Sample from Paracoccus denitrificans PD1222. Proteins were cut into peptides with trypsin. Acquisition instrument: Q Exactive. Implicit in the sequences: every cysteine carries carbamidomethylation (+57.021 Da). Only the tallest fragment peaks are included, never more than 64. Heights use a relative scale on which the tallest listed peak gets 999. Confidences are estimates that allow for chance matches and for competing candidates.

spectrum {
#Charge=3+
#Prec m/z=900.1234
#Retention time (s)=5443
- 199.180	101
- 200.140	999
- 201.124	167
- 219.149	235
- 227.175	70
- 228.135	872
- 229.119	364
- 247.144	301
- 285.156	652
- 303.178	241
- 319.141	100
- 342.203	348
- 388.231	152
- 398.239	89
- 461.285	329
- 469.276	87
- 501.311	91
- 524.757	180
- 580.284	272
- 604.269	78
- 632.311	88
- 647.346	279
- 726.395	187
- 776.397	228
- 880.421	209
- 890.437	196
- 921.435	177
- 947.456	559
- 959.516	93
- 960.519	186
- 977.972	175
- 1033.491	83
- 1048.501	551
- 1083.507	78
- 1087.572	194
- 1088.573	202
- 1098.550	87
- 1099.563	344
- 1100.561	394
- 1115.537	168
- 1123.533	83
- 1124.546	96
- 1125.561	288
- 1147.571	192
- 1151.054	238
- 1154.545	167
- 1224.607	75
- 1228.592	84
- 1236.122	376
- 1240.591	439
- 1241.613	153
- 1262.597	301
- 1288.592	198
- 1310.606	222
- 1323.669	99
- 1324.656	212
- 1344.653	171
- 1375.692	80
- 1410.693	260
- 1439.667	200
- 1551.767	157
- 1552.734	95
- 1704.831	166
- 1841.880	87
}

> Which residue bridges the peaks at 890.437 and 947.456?
The gap comes to 57.019. The residue that fits is glycine (G), residue mass 57.021.

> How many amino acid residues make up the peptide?
25 residues long.

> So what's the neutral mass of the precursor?
The expression (m/z − 1.00728) × 3 evaluates to 2697.348 Da.

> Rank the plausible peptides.
  NLGLAFQIHDDVLDVTGNEADTGKR (99%)

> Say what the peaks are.
200.140 (a2); 201.124 (int VT); 228.135 (b2); 229.119 (int LD); 285.156 (b3); 398.239 (b4); 461.285 (y4); 469.276 (b5); 524.757 (y10++); 647.346 (y6); 726.395 (b7-H2O); 776.397 (y7); 890.437 (y8); 921.435 (y17++); 947.456 (y9); 977.972 (y18++); 1033.491 (y19-NH3++); 1048.501 (y10); 1115.537 (y20++); 1147.571 (y11); 1151.054 (y21++); 1224.607 (b11); 1236.122 (y23++); 1262.597 (y12); 1323.669 (b12); 1375.692 (y13); 1551.767 (b14); 1704.831 (y16); 1841.880 (y17)

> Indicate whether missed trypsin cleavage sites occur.
1, on the C-terminal side of K24.

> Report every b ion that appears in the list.
b2, b3, b4, b5, b11, b12 and b14.

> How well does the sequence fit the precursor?
The calculated value is m/z 900.1192, and the resulting error is +4.6 ppm.

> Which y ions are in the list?
y4, y6, y7, y8, y9, y10, y11, y12, y13, y16, y17, y18, y20, y21 and y23.